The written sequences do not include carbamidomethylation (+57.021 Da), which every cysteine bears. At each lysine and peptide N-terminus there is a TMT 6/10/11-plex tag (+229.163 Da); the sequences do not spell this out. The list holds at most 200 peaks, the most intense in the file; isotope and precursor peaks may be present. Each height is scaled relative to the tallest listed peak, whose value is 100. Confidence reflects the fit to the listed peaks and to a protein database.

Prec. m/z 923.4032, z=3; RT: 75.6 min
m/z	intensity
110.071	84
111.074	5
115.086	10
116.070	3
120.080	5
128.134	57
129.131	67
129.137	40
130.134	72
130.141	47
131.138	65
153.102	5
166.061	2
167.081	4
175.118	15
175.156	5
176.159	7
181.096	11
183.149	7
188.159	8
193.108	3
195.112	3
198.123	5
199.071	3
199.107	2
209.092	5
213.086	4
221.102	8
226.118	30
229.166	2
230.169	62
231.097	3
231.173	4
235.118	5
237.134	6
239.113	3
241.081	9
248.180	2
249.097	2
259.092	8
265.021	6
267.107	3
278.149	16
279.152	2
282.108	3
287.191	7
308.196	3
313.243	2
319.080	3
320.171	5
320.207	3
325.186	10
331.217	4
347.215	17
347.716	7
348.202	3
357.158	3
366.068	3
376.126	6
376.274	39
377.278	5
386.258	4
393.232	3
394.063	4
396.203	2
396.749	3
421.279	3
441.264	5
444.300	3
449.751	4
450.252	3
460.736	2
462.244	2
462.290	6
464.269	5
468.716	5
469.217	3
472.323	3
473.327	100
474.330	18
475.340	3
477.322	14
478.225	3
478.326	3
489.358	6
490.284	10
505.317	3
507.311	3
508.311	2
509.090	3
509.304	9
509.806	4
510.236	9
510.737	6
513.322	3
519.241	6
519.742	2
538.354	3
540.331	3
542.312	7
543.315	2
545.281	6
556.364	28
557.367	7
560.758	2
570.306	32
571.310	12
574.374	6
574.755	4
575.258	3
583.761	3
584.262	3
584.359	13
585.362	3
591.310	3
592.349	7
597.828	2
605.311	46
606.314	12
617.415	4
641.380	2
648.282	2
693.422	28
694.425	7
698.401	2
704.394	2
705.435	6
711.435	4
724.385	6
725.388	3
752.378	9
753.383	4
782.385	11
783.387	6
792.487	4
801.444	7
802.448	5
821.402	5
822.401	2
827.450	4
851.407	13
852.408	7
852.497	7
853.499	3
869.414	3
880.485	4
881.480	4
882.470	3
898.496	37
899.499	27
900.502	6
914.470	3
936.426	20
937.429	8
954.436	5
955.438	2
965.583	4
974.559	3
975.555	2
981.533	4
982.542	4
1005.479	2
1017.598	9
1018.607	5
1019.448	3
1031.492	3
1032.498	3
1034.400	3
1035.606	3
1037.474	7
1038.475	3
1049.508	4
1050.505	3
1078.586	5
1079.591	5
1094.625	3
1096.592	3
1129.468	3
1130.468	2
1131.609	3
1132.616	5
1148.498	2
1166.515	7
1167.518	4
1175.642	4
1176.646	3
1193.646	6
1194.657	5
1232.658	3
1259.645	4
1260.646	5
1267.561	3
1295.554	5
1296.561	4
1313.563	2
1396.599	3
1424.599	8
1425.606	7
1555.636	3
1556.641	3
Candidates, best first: unidentified
Neutral mass: 2767.188 Da

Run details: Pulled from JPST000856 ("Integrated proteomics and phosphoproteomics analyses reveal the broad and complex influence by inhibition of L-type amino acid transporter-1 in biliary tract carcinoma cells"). The sample derives from Homo sapiens. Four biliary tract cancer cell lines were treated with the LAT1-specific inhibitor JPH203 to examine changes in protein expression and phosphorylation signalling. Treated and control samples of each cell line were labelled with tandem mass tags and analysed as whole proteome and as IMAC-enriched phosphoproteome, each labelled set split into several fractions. Experimental condition: strain: KKU-213; material: biliary tract cancer cells; extract: IMAC phosphopeptide enrichment. The proteins were cleaved with trypsin. Spectra were acquired on Q Exactive.